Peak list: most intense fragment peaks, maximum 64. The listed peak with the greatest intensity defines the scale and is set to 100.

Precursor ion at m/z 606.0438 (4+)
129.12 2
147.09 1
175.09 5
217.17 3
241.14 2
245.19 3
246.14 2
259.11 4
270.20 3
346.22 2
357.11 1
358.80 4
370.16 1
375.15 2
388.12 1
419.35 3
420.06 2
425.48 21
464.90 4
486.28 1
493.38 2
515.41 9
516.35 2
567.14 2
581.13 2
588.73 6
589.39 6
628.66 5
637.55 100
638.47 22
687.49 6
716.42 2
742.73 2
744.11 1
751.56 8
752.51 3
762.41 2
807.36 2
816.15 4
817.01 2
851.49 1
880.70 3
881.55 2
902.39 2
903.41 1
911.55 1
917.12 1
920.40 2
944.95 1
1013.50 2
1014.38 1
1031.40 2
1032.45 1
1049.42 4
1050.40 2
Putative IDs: {"SSISGTEEEEVPFTPDEQKRR": 0.99}
Formula: C101H161N29O40
Calculated mass: 2420.1456 Da
Mass error: +0.2 ppm
Matched intensity: 60%
Bonds covered: 7 of 20
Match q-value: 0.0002
Precursor neutral mass: 2420.146 Da
Order not fixed by the main ion series: S1-E7, P12-T14, P15-D16, E17-R21
Fragment annotation: 716.42 [y5], 358.80 [y5^2], 464.90 [y7^2], 637.55 [y10^2], 425.48 [y10^3], 751.56 [y12^2], 816.15 [y13^2], 880.70 [y14^2], 1049.42 [b10], 270.20 [b3-H2O], 902.39 [b9-H2O], 1031.40 [b10-H2O], 515.41 [y8^2 or b6-H2O], 903.41 [b9-H2O 13C], 1032.45 [b10-H2O 13C], 1050.40 [b10 13C]

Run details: Species: Mus musculus. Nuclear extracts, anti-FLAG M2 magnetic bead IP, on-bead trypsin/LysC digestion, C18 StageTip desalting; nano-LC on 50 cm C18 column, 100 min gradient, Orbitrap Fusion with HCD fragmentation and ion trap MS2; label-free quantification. Recorded for this sample: strain: TX1072 female embryonic stem cell line or derived clone; material: embryonic stem cell nuclear extract; extract: anti-FLAG immunoprecipitation, on-bead digest. The sample was digested using trypsin. How were the spectra acquired? On Orbitrap Fusion, using HCD. Fragments were measured at unit resolution, so match them within 0.5 m/z.